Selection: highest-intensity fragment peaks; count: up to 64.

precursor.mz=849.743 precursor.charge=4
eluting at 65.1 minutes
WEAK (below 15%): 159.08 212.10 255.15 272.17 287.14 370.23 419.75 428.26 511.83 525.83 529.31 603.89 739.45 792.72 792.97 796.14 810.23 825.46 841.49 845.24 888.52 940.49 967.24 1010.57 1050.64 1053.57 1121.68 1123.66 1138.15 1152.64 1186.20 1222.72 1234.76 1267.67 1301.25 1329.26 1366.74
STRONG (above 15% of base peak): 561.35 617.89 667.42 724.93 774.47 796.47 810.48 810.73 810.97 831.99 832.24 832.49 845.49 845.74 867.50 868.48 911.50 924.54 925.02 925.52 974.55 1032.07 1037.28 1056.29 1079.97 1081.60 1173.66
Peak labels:
796.47	y8
1032.07	y19++
925.52	y17++ isotope
810.97	y15++
724.93	b15++
1081.60	y20++
925.02	y17++
974.55	y18++
868.48	y16++
845.74	precursor-NH3++++ isotope
845.49	precursor-NH3++++
1037.28	y29+++
617.89	b13++
832.24	y32++++ isotope
832.49	y32++++ 2nd isotope
561.35	b12++
1056.29	y30+++
810.48	y31++++ isotope
911.50	y9
924.54	y26+++
867.50	b25+++
667.42	b14++
1079.97	y31+++
810.73	y31++++ 2nd isotope
1173.66	y22++
774.47	b16++
831.99	y32++++
888.52	b18++
529.31	y5
525.83	b11++
1138.15	y21++
967.24	y27+++
845.24	precursor-H2O++++
1010.57	y10
212.10	b3-H2O
428.26	y4
739.45	y7
810.23	y31++++
1121.68	b12
796.14	b23+++
287.14	b4
1234.76	b13
1123.66	y11
1222.72	y12
255.15	y2-NH3
159.08	b2
272.17	y2
1329.26	b26++
370.23	y7++
1050.64	b11
419.75	b9++
Peptide: ASAGPLKGRLVAIVDVIDQNRVLVDGPLTGVPR [99%]
Theoretical neutral mass: 3394.9413 Da | Observed mass: 3394.943 Da

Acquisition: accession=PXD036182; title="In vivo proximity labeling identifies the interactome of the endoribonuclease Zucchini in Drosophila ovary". Sampled organism(s): Drosophila melanogaster. Sample conditions: material: ovary; genotype: transgenic Zucchini-TurboID; treatment: bait: Zucchini-TurboID; extract: streptavidin-enriched biotinylated peptides. The protein sample was treated with trypsin for digestion. Acquired on Orbitrap Eclipse with HCD.